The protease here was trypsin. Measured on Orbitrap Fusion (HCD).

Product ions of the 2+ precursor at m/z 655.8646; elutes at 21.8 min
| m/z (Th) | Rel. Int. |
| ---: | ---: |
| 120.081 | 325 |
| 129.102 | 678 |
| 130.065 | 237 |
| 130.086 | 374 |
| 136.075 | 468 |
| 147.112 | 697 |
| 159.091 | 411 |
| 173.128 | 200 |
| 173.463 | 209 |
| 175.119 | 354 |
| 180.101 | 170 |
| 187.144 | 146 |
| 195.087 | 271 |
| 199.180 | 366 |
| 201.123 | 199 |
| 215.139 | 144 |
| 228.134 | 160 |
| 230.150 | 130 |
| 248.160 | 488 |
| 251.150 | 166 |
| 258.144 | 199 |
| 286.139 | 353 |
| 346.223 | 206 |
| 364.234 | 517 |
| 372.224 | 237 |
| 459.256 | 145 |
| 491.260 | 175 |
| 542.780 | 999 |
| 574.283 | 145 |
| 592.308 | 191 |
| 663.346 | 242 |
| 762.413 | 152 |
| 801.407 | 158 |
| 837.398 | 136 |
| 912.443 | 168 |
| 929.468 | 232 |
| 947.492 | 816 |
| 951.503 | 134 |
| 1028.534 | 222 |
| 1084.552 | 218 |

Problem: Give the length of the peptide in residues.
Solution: A total of 12 residues.

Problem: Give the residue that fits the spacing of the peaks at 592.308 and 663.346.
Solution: Measured gap 71.038 versus residue mass 71.037: a match to alanine (A).

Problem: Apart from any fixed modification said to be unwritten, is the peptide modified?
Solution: No reportable modification.

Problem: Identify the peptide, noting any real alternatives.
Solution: {"LLHGQVATGWTK": "99%"}

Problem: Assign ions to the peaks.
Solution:
| m/z | ion |
|---|---|
| 129.102 | y(1)-H2O+ |
| 130.086 | y(1)-NH3+ |
| 147.112 | y(1)+ |
| 159.091 | immonium W |
| 195.087 | internal HG |
| 199.180 | a(2)+ |
| 228.134 | internal QV |
| 230.150 | y(2)-H2O+ |
| 248.160 | y(2)+ |
| 251.150 | internal LH |
| 346.223 | b(3)-H2O+ |
| 364.234 | b(3)+ |
| 491.260 | y(4)+ |
| 542.780 | y(10)++ |
| 592.308 | y(5)+ |
| 663.346 | y(6)+ |
| 762.413 | y(7)+ |
| 947.492 | y(9)+ |
| 1084.552 | y(10)+ |

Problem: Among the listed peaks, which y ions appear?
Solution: y1, y2, y4, y5, y6, y7, y9 and y10.

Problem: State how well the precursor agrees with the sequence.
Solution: Calc. m/z 655.8644, error +0.3 ppm.

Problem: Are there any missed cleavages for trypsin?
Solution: No, none.

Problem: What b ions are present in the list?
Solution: b3.